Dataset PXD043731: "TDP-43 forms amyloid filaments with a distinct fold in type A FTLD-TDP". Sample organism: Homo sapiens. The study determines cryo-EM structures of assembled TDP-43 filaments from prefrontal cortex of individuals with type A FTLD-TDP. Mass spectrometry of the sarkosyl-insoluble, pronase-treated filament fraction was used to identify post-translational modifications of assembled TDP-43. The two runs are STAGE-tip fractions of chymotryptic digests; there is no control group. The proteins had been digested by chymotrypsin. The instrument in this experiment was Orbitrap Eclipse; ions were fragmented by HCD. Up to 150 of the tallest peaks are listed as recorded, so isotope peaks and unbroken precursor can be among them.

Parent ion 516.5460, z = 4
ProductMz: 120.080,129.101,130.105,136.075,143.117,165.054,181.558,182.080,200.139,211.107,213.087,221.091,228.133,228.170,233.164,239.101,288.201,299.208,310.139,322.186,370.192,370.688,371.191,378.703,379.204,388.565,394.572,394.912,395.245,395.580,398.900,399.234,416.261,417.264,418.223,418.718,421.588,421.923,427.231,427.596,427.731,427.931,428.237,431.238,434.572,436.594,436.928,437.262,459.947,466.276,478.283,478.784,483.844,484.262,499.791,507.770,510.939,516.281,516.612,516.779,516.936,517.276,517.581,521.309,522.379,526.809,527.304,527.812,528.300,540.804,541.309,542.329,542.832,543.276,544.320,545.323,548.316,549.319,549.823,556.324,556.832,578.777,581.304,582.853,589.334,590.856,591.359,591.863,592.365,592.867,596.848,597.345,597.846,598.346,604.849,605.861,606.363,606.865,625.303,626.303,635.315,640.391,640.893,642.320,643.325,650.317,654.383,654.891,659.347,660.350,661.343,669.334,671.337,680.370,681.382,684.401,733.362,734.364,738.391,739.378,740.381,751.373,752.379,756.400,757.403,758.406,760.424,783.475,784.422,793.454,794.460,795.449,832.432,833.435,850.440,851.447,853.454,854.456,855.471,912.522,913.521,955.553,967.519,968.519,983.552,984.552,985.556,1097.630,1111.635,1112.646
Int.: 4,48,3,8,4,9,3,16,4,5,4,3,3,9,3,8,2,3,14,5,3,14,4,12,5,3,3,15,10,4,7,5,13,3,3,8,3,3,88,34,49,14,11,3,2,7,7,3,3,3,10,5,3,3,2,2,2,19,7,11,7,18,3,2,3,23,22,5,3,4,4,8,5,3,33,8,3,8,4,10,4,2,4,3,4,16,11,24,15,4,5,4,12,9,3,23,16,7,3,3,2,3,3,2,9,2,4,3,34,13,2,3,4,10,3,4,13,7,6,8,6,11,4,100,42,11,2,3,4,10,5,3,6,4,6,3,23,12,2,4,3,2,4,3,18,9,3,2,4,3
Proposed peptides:
- VKAKIQDKEGIPPDQQRL: secure, 98%
Molecular formula: C90H155N27O28 | Calculated monoisotopic mass: 2062.1535 Da | Explained intensity: 46% | Bond coverage: 10 of 17 | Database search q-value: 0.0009 | Neutral mass: 2062.155 Da | Cleavage: one end was not made by the enzyme | Stretches of unproven order: V1-K2, K4-D7, K8-G10, R17-L18
Peak labels: 288.201 y2, 416.261 y3, 544.320 y4, 659.347 y5, 756.400 y6, 378.703 y6 2+, 853.454 y7, 427.231 y7 2+, 228.170 b2, 299.208 b3, 783.475 b7, 1097.630 b10, 549.319 b10 2+, 605.861 b11 2+, 654.383 b12 2+, 436.594 b12 3+, 760.424 b14 2+, 642.320 y5-NH3, 738.391 y6-H2O, 739.378 y6-NH3, 370.192 y6-NH3 2+, 418.223 y7-H2O 2+, 418.718 y7-NH3 2+, 522.379 b5-H2O, 540.804 b10-NH3 2+, 200.139 internal KA, 213.087 internal PD, 310.139 internal PPD, 625.303 internal PDQQR, 379.204 y6 2+ 13C, 417.264 y3 13C, 427.731 y7 2+ 13C, 428.237 y7 2+ 13C2, 436.928 b12 3+ 13C, 437.262 b12 3+ 13C2, 541.309 b10-NH3 2+ 13C, 545.323 y4 13C, 549.823 b10 2+ 13C, 606.363 b11 2+ 13C, 606.865 b11 2+ 13C2, 660.350 y5 13C, 740.381 y6-NH3 13C, 757.403 y6 13C, 758.406 y6 13C2, 854.456 y7 13C